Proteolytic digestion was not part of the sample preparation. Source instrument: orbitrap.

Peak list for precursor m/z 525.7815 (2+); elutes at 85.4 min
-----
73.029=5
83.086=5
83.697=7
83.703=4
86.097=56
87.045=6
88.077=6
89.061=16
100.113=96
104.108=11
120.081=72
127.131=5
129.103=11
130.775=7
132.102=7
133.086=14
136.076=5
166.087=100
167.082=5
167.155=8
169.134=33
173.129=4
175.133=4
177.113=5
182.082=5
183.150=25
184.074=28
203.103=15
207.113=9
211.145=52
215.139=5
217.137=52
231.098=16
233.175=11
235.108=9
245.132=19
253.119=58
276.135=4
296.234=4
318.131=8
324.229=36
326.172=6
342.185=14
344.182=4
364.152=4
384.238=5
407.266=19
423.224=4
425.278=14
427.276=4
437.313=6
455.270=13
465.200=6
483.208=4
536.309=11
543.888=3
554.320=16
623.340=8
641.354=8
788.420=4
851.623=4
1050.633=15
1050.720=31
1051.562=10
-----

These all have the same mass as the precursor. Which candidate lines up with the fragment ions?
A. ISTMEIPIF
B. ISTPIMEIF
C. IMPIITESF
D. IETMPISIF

Candidate C: IMPIITESF.

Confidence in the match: almost certain, 99%
Peak labels: 86.097 is imm(L/I), 120.081 is imm(F), 166.087 is y_1, 217.137 is a_2, 235.108 is y_2-H2O, 245.132 is b_2, 253.119 is y_2, 318.131 is int(TES), 324.229 is int(PII), 326.172 is int(ITE-H2O), 342.185 is b_3, 344.182 is int(ITE), 364.152 is y_3-H2O, 425.278 is int(PIIT), 427.276 is a_4, 455.270 is b_4, 465.200 is y_4-H2O, 483.208 is y_4, 554.320 is int(PIITE), 641.354 is int(PIITES), 788.420 is y_7-H2O